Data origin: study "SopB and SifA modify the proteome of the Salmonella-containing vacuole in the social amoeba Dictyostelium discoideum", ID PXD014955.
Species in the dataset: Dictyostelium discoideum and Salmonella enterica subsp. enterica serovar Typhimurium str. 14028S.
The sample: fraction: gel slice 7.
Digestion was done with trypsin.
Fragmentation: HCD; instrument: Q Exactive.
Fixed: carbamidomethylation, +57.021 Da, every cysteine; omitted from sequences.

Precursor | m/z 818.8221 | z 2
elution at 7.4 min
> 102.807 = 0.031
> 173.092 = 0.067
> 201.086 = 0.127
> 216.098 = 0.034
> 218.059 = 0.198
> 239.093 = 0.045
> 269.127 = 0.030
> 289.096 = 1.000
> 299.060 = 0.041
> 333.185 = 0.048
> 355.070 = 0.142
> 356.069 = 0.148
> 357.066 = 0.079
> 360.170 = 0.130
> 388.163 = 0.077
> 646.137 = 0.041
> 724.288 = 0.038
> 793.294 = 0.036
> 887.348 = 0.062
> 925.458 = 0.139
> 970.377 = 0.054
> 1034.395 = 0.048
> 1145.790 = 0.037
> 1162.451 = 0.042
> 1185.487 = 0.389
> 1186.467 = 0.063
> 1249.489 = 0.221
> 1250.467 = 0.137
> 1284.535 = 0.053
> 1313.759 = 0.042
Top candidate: CGAVSQM(+15.99)YDEM(+15.99)ASR (0.99)
PTMs: oxidation on M7 and oxidation on M11; Elemental formula: C63H101N19O26S3; Theoretical neutral mass: 1635.6327 Da; Matched intensity: 64%; Bond coverage: 8 of 13; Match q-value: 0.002; Source protein: Large ribosomal subunit protein eL20 (rpl18a, Q54MK8); Residues: 99-112; Taxon: Dictyostelium discoideum; Neutral mass: 1635.630 Da; Stretches of unproven order: C1-G2, D9-M11, A12-R14
Annotation:
> 102.807 = 0.031 n/a
> 173.092 = 0.067 n/a
> 201.086 = 0.127 n/a
> 216.098 = 0.034 int SQ
> 218.059 = 0.198 b2
> 239.093 = 0.045 n/a
> 269.127 = 0.030 n/a
> 289.096 = 1.000 b3
> 299.060 = 0.041 n/a
> 333.185 = 0.048 y3
> 355.070 = 0.142 n/a
> 356.069 = 0.148 n/a
> 357.066 = 0.079 n/a
> 360.170 = 0.130 a4
> 388.163 = 0.077 b4
> 646.137 = 0.041 n/a
> 724.288 = 0.038 y6
> 793.294 = 0.036 n/a
> 887.348 = 0.062 y7
> 925.458 = 0.139 n/a
> 970.377 = 0.054 n/a
> 1034.395 = 0.048 y8
> 1145.790 = 0.037 n/a
> 1162.451 = 0.042 y9
> 1185.487 = 0.389 y10-CH4SO
> 1186.467 = 0.063 n/a
> 1249.489 = 0.221 y10
> 1250.467 = 0.137 n/a
> 1284.535 = 0.053 n/a
> 1313.759 = 0.042 n/a